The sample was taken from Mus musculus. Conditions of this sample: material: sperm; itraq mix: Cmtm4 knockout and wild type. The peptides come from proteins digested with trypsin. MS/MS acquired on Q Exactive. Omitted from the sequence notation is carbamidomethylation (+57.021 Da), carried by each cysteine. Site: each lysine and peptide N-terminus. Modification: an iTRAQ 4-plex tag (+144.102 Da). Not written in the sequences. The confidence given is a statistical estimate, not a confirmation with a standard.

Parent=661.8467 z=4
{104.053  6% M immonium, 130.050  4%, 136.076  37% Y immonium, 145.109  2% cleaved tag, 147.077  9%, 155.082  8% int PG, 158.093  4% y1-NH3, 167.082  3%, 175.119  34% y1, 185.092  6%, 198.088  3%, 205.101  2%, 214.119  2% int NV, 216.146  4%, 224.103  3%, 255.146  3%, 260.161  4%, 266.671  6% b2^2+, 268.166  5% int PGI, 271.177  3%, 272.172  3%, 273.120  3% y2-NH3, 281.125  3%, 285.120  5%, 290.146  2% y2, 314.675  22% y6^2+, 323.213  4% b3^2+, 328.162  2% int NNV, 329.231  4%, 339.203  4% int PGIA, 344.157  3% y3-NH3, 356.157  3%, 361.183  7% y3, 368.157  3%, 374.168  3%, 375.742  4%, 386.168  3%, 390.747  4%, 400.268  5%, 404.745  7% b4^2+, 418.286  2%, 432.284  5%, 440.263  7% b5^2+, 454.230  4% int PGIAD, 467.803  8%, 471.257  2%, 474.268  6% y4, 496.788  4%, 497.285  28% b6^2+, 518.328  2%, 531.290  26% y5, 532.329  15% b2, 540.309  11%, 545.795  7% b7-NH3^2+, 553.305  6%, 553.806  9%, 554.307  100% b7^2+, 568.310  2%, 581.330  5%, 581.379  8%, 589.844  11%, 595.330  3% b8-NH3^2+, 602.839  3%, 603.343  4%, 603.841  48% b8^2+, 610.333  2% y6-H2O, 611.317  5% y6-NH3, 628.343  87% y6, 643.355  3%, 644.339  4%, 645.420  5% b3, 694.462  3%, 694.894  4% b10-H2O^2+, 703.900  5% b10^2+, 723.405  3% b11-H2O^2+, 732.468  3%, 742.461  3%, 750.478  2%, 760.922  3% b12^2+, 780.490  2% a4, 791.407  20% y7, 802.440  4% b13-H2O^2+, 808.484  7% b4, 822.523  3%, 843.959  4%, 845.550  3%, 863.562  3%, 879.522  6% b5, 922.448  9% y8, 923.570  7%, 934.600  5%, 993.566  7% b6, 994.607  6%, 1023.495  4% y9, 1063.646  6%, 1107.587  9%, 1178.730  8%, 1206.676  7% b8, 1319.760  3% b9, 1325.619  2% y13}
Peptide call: KDLYANNVLSGGTTMYPGIADR
ID confidence: almost certain, 99%
Monoisotopic mass: 2643.3570 Da
Precursor mass error: +0.3 ppm
Matched intensity: 71%
Backbone bonds with an ion: 19 of 21
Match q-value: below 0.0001
Measured neutral mass: 2643.358 Da
Residues whose order the peaks leave open: K1-D2